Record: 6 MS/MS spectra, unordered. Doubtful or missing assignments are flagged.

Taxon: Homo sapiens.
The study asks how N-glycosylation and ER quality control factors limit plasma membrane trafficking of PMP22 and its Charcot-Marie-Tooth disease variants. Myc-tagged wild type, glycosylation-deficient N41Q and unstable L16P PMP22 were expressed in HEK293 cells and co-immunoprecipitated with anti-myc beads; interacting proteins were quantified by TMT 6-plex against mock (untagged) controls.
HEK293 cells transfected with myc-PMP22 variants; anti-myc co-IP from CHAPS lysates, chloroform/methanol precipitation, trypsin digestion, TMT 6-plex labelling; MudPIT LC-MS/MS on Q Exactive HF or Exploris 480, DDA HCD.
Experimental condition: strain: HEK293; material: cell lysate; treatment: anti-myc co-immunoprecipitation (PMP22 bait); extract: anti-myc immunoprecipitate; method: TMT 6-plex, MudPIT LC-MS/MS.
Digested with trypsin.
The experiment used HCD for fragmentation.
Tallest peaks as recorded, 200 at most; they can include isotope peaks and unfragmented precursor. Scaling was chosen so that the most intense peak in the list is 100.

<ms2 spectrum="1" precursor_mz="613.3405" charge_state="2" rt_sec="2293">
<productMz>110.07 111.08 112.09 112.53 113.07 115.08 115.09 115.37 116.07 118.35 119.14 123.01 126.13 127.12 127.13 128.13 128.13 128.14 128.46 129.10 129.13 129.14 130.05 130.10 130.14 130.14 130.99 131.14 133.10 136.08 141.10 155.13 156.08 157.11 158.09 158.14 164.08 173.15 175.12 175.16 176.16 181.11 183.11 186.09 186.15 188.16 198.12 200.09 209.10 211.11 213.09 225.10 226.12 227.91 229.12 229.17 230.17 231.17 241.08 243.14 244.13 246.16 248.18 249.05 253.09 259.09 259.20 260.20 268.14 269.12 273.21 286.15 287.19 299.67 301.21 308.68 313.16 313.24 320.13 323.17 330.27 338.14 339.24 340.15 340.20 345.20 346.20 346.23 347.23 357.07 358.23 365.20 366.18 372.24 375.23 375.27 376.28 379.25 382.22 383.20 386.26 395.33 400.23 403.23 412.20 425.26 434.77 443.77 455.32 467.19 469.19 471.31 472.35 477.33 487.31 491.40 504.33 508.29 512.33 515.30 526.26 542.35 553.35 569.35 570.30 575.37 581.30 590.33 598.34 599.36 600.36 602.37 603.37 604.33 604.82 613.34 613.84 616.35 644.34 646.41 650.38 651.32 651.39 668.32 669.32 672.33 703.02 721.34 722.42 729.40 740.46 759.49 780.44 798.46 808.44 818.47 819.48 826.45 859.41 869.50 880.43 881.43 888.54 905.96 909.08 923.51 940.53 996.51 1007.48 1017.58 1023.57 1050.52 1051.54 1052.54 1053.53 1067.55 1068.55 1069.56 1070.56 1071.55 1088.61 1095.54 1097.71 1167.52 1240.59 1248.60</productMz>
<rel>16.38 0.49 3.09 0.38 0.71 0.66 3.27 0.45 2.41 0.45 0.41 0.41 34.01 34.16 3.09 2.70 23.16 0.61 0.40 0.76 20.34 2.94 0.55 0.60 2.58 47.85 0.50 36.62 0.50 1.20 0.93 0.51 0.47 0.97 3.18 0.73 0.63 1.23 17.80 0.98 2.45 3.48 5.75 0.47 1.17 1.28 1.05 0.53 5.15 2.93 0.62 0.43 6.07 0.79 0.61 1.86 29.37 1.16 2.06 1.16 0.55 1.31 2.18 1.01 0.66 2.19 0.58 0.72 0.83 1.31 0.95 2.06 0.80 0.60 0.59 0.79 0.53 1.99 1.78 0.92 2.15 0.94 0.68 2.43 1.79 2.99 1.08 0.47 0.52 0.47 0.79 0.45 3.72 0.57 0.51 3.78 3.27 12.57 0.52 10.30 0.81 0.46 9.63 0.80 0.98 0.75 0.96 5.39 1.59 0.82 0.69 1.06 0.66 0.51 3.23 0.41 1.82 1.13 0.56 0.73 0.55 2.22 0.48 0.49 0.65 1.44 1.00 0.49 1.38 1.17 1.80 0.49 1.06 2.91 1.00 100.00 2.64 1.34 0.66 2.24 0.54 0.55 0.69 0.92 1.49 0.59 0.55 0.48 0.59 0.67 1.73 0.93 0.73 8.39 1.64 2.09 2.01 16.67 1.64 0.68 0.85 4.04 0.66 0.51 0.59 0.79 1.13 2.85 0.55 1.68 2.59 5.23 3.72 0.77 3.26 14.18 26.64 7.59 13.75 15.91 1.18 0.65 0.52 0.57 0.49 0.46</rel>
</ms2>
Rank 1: HAEELAAQK(+229.16) - 90%
Modifications: a TMT 6/10/11-plex tag on K9
Theoretical neutral mass: 1224.6665 Da
Cleavages seen: 7 of 8
Residues whose order the peaks leave open: Q8-K9
Explained peaks: y_2 at 504.33, y_3 at 575.37, y_4 at 646.41, y_5 at 759.49, y_6 at 888.54, y_7 at 1017.58, y_8 at 1088.61, b_2 at 209.10, b_3 at 338.14, b_4 at 467.19, b_6 at 651.32, y_2-NH3 at 487.31, b_3-H2O at 320.13, a_2 at 181.11, precursor-H2O++ at 604.33, precursor-NH3++ at 604.82, precursor++ at 613.34, imm H at 110.07, intact tag at 230.17, reporter ion at 126.13, reporter ion at 127.12, reporter ion at 127.13, reporter ion at 128.13, reporter ion at 128.13, reporter ion at 128.14, reporter ion at 129.13, reporter ion at 129.14, reporter ion at 130.14, reporter ion at 130.14, reporter ion at 131.14, imm H iso1 at 111.08, intact tag iso1 at 231.17, precursor++ iso1 at 613.84

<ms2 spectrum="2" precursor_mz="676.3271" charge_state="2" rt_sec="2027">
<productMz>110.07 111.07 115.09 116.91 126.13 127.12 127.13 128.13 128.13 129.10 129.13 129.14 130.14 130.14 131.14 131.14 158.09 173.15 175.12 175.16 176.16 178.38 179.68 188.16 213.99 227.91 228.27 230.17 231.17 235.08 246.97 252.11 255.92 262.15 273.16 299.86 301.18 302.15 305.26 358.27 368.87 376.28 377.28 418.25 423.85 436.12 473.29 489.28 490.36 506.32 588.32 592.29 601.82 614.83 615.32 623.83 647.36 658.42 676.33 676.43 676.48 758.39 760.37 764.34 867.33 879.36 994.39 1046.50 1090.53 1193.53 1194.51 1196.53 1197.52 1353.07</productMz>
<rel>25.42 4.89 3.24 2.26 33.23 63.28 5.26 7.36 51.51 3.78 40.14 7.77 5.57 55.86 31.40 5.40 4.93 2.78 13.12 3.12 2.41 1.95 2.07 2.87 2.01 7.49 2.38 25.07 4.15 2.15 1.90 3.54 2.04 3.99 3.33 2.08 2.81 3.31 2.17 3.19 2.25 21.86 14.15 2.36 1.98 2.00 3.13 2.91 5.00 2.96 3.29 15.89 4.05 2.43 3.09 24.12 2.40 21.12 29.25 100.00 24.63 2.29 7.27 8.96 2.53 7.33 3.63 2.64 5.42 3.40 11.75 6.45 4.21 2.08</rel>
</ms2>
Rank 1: (+229.16)-KDDGDAAMGSR - 70% / K(+229.16)DDGDAAMGSR - 20%
The site of the modification is ambiguous.
Explained peaks (top candidate): y_1 at 175.12, y_2 at 262.15, y_6 at 592.29, y_8 at 764.34, y_9 at 879.36, y_10 at 994.39, b_1 at 358.27, b_2 at 473.29, b_3 at 588.32, b_5 at 760.37, y_1-NH3 at 158.09, y_3-NH3 at 302.15, precursor++ at 676.33, intact tag at 230.17, reporter ion at 126.13, reporter ion at 127.12, reporter ion at 127.13, reporter ion at 128.13, reporter ion at 128.13, reporter ion at 129.13, reporter ion at 129.14, reporter ion at 130.14, reporter ion at 130.14, reporter ion at 131.14, reporter ion at 131.14, intact tag iso1 at 231.17

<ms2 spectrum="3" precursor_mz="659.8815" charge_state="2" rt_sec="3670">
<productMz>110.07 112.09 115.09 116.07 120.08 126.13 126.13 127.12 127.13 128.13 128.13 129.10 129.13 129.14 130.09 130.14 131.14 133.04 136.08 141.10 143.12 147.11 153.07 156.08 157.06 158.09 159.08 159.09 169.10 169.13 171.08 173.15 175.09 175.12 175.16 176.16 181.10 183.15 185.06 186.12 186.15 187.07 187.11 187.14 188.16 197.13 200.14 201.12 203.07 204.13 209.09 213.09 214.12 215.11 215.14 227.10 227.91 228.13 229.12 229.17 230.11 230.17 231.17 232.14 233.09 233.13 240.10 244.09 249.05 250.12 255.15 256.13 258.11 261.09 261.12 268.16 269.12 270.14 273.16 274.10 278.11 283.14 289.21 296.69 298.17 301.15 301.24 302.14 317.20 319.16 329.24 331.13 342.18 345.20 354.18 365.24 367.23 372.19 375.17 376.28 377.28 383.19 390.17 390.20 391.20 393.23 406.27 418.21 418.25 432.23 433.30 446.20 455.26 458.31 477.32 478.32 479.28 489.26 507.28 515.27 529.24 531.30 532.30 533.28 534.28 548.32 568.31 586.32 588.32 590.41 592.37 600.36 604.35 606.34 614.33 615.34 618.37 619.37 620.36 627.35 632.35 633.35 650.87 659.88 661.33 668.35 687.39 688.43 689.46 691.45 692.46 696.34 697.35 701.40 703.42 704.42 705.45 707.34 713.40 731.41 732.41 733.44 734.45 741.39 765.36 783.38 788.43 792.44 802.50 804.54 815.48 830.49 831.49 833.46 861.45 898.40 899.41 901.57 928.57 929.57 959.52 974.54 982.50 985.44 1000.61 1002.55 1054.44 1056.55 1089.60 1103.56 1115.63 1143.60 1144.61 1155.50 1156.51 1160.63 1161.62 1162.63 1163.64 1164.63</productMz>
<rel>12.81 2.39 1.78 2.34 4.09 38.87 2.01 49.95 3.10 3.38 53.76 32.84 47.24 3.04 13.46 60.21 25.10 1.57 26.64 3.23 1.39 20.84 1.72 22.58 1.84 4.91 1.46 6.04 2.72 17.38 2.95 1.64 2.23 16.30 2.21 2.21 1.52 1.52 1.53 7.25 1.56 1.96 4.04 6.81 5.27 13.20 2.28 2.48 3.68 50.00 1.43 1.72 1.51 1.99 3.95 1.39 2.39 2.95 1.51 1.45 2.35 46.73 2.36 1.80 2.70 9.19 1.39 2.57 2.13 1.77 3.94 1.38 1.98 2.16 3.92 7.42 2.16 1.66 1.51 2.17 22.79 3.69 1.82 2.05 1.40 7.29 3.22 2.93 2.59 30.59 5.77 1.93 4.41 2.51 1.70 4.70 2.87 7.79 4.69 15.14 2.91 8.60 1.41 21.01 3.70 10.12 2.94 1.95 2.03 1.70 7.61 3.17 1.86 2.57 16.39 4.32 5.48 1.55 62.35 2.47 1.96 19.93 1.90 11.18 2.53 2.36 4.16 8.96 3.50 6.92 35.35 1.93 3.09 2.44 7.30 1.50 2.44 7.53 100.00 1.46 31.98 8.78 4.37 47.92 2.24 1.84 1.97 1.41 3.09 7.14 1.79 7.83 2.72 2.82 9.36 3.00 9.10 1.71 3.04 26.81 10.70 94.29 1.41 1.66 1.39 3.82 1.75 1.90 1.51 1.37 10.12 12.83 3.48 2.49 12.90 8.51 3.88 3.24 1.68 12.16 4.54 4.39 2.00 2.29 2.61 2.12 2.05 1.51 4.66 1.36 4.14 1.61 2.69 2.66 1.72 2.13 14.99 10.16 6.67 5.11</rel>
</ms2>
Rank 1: unassigned

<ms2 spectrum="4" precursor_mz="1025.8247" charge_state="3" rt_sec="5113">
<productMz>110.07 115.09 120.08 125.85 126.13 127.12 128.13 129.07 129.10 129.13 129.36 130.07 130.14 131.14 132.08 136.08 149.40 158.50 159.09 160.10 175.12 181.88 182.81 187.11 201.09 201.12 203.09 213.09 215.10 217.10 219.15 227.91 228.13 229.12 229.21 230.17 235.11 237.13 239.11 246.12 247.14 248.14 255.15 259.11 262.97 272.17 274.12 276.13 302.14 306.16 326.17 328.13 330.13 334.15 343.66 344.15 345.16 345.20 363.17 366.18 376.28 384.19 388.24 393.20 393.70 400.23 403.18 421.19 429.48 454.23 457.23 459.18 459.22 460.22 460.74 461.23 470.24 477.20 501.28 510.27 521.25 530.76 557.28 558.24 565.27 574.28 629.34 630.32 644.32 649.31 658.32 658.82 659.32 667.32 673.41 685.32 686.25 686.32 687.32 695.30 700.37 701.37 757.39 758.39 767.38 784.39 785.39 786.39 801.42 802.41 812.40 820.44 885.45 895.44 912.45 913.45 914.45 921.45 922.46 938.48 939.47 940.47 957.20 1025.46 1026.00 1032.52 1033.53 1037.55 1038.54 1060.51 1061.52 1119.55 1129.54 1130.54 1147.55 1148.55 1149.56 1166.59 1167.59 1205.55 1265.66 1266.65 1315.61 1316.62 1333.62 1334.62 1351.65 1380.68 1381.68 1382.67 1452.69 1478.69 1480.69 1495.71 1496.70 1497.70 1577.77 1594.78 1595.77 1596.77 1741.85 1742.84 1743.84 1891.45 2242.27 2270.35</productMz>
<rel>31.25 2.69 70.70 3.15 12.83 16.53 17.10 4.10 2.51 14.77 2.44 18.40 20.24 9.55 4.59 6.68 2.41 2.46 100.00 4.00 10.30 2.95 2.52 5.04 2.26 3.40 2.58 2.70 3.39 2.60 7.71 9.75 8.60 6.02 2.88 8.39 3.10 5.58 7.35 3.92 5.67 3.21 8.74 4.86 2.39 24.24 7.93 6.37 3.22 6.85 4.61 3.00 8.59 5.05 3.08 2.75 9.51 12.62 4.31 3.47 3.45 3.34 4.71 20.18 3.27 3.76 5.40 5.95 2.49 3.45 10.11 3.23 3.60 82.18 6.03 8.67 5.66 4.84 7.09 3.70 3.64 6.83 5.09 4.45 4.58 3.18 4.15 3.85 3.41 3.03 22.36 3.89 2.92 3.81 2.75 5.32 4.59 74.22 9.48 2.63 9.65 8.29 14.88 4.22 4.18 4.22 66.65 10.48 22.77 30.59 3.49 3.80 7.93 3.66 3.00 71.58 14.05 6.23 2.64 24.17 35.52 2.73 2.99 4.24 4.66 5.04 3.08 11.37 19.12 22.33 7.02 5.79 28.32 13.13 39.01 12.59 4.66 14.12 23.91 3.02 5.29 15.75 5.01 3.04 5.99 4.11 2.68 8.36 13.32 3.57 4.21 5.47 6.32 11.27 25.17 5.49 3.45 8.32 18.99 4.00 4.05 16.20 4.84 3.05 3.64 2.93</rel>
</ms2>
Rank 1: (+229.16)-DDPEVQFSWFVDDVEVHTAQ(+0.98)TQPR - 55% / (+229.16)-DDPEVQFSWFVDDVEVHTAQTQPR selected as M+1 - 10%
Either deamidation, or the instrument picked a heavier isotope.
Explained peaks (top candidate): y_1 at 175.12, y_2 at 272.17, y_3 at 400.23, y_4 at 501.28, y_5 at 630.32, y_6 at 701.37, y_7 at 802.41, y_8 at 939.47, y_8++ at 470.24, y_9 at 1038.54, y_10 at 1167.59, y_11 at 1266.65, y_12 at 1381.68, y_13 at 1496.70, y_14 at 1595.77, y_15 at 1742.84, b_1 at 345.20, b_2 at 460.22, b_3 at 557.28, b_4 at 686.32, b_5 at 785.39, b_6 at 913.45, b_7 at 1060.51, b_8 at 1147.55, b_9 at 1333.62, b_10 at 1480.69, y_2-NH3 at 255.15, y_7-H2O at 784.39, y_7-NH3++ at 393.20, y_8-H2O at 921.45, y_13-H2O at 1478.69, y_14-H2O at 1577.77, b_5-H2O at 767.38, b_6-H2O at 895.44, b_8-H2O at 1129.54, b_9-H2O at 1315.61, a_5 at 757.39, a_6 at 885.45, a_7 at 1032.52, a_8 at 1119.55, int(VD-CO) at 187.11, int(AQ(+0.98)) at 201.09, int(EV-CO) at 201.12, int(DP) at 213.09, int(VD) at 215.10, int(FS-H2O) at 217.10, int(FV-CO) at 219.15, int(VQ) at 228.13, int(EV) at 229.12, int(FS) at 235.11, int(VH) at 237.13, int(HT) at 239.11, int(SW-CO) at 246.12, int(FV) at 247.14, int(QF-CO) at 248.14, int(SW) at 274.12, int(QF) at 276.13, int(TAQ(+0.98)) at 302.14, int(WF-CO) at 306.16, int(PEV) at 326.17, int(VDD) at 330.13, int(WF) at 334.15, int(DVE) at 344.15, int(QFS-H2O) at 345.16, int(QFS) at 363.17, int(EVH) at 366.18, int(FSW-H2O) at 403.18, int(FSW) at 421.19, int(PEVQ) at 454.23, int(FVDD) at 477.20, imm H at 110.07, imm F at 120.08, imm W at 159.09, intact tag at 230.17, reporter ion at 126.13, reporter ion at 127.12, reporter ion at 128.13, reporter ion at 129.13, reporter ion at 130.14, reporter ion at 131.14, imm W iso1 at 160.10, y_7-NH3++ iso1 at 393.70, b_2 iso1 at 461.23, b_4 iso1 at 687.32, b_5 iso1 at 786.39, b_6 iso1 at 914.45, y_8-H2O iso1 at 922.46, y_8 iso1 at 940.47, a_7 iso1 at 1033.53, b_7 iso1 at 1061.52, b_8-H2O iso1 at 1130.54, b_8 iso1 at 1148.55, b_8 iso2 at 1149.56, b_9-H2O iso1 at 1316.62, b_9 iso1 at 1334.62, y_13 iso1 at 1497.70, y_14 iso1 at 1596.77, y_15 iso1 at 1743.84

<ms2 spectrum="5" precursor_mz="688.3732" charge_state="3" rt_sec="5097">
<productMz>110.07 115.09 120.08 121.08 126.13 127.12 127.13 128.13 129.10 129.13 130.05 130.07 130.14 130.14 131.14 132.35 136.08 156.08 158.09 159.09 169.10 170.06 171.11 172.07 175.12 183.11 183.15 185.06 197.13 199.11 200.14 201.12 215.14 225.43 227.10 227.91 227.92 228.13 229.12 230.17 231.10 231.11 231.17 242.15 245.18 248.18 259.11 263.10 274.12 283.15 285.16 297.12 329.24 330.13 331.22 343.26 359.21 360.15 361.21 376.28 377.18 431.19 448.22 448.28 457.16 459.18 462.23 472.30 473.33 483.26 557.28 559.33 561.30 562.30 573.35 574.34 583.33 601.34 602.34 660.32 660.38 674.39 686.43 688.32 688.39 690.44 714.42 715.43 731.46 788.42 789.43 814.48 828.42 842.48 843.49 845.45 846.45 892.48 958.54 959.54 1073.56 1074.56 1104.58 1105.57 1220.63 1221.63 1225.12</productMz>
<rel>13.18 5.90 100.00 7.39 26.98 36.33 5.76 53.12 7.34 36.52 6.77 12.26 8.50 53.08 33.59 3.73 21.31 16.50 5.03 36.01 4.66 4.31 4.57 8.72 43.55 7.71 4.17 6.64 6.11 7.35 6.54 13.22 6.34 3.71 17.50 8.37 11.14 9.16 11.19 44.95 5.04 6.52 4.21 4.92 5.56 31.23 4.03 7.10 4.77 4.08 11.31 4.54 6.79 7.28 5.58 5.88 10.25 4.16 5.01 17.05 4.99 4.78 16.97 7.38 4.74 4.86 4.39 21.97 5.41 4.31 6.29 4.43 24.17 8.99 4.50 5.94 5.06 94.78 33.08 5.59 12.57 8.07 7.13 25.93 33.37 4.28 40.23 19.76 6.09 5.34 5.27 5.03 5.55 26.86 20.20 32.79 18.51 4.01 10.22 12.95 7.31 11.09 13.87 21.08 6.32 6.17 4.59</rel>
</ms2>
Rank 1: (+229.16)-ELELQFDLGNLLASDR selected as M+1 - 99%
Modifications: a TMT 6/10/11-plex tag on the N-terminus
Theoretical neutral mass: 2061.0945 Da
Cleavages seen: 14 of 15
Residues whose order the peaks leave open: S14-D15
Explained peaks: y_1 at 175.12, y_3 at 377.18, y_4 at 448.22, y_5 at 561.30, y_6 at 674.39, y_7 at 788.42, y_8 at 845.45, y_9 at 958.54, y_10 at 1073.56, y_11 at 1220.63, b_1 at 359.21, b_2 at 472.30, b_3 at 601.34, b_4 at 714.42, b_5 at 842.48, b_7 at 1104.58, y_1-NH3 at 158.09, y_3-NH3 at 360.15, y_4-NH3 at 431.19, y_8-NH3 at 828.42, b_3-H2O at 583.33, a_1 at 331.22, a_3 at 573.35, a_4 at 686.43, a_5 at 814.48, int(LG) at 171.11, int(GN) at 172.07, int(NL-CO) at 200.14, int(DL-CO) at 201.12, int(NL) at 228.13, int(DL) at 229.12, int(LQ) at 242.15, int(FD) at 263.10, int(LGN) at 285.16, imm F at 120.08, intact tag at 230.17, reporter ion at 126.13, reporter ion at 127.12, reporter ion at 127.13, reporter ion at 128.13, reporter ion at 129.13, reporter ion at 130.14, reporter ion at 130.14, reporter ion at 131.14, imm F iso1 at 121.08, intact tag iso1 at 231.17, y_5 iso1 at 562.30, b_3 iso1 at 602.34, b_4 iso1 at 715.43, y_7 iso1 at 789.43, y_8 iso1 at 846.45, y_9 iso1 at 959.54, y_10 iso1 at 1074.56, b_7 iso1 at 1105.57, y_11 iso1 at 1221.63

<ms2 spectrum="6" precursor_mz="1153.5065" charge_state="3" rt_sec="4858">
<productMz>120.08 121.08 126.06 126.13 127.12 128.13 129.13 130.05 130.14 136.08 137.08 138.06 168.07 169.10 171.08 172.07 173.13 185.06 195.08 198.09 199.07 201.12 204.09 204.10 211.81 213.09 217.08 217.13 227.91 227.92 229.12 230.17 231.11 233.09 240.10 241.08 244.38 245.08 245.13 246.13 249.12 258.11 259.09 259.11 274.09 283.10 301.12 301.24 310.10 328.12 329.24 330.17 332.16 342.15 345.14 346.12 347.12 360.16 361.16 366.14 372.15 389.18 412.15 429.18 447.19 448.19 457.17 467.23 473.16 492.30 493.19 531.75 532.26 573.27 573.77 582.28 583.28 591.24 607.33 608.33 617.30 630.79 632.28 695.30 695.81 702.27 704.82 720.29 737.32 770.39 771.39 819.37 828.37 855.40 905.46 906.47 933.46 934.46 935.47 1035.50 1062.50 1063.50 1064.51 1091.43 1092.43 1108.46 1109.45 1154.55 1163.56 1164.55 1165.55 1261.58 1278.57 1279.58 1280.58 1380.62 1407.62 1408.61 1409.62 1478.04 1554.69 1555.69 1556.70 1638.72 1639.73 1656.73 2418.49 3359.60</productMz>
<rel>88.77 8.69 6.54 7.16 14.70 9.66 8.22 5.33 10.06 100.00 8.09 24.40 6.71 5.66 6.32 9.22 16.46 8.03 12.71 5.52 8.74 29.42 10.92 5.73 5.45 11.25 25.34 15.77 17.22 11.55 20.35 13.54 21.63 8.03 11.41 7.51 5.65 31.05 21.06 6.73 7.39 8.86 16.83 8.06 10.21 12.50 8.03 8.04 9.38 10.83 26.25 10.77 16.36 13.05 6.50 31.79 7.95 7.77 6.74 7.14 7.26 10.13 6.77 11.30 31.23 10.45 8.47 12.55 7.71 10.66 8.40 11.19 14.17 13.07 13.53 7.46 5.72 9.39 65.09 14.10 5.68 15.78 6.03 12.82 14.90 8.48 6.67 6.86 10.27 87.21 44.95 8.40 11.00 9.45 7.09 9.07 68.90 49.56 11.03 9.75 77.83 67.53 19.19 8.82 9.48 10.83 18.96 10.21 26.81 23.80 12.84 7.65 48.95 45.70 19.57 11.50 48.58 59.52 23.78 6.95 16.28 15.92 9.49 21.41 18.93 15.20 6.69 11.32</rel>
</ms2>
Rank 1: (+229.16)-VYDYYETDESVVAEYIAPC(+57.02)STDTEHGN(+0.98)V selected as M+2 - 75% / (+229.16)-VYDYYETDESVVAEYIAPC(+57.02)STDTEHGNV selected as M+3 - 10%
Either deamidation, or the instrument picked a heavier isotope.
Explained peaks (top candidate): b_1 at 329.24, b_2 at 492.30, b_3 at 607.33, b_4 at 770.39, b_5 at 933.46, b_6 at 1062.50, b_7 at 1163.56, b_8 at 1278.57, b_9 at 1407.62, a_1 at 301.24, a_5 at 905.46, int(ETD-H2O) at 328.12, int(ETD) at 346.12, imm Y at 136.08, intact tag at 230.17, reporter ion at 126.13, reporter ion at 127.12, reporter ion at 128.13, reporter ion at 129.13, reporter ion at 130.14, imm Y iso1 at 137.08, b_3 iso1 at 608.33, b_4 iso1 at 771.39, a_5 iso1 at 906.47, b_5 iso1 at 934.46, b_5 iso2 at 935.47, b_6 iso1 at 1063.50, b_6 iso2 at 1064.51, b_7 iso1 at 1164.55, b_7 iso2 at 1165.55, b_8 iso1 at 1279.58, b_8 iso2 at 1280.58, b_9 iso1 at 1408.61, b_9 iso2 at 1409.62